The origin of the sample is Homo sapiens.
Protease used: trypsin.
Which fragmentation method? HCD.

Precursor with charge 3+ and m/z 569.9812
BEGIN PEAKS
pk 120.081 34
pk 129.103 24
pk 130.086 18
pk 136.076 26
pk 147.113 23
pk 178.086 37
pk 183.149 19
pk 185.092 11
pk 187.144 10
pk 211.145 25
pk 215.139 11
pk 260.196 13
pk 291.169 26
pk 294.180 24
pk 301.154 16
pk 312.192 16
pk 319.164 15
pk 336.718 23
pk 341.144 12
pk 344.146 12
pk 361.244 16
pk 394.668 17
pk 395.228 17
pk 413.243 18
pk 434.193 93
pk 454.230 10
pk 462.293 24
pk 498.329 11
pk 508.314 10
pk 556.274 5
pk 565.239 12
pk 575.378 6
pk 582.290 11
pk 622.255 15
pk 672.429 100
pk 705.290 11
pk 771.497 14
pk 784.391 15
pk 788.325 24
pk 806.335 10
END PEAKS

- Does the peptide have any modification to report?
  Reportable modification: yes; acetylation on the N-terminus.

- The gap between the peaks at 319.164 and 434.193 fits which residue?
  That is a gap of 115.029, so it matches aspartate (D) (residue mass 115.027).

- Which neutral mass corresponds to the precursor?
  By the relation M = (m/z − 1.00728) × 3, M is 1706.922 Da.

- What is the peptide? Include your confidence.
  [+42.0106]-YLDMGTTLVPLTTLK
Confidence: 99%
Close rivals: nothing close

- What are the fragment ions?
  129.103 = y1-H2O+, 130.086 = y1-NH3+, 136.076 = immonium Y, 147.113 = y1+, 178.086 = a1+, 183.149 = internal-PL-CO, 187.144 = internal-TL-CO, 211.145 = internal-PL, 215.139 = internal-TL, 260.196 = y2+, 291.169 = a2+, 301.154 = b2-H2O+, 312.192 = internal-PLT, 319.164 = b2+, 336.718 = y6++, 361.244 = y3+, 413.243 = internal-PLTT, 434.193 = b3+, 462.293 = y4+, 575.378 = y5+, 622.255 = b5+, 672.429 = y6+, 705.290 = b6-H2O+, 771.497 = y7+, 806.335 = b7-H2O+
Probably co-isolated: NPELQNLLLDDFFK, charge 3, m/z 569.30; its peaks: 294.180 = y2+, 341.144 = b3+, 454.230 = b4+, 556.274 = y4+, 582.290 = b5+, 784.391 = y6+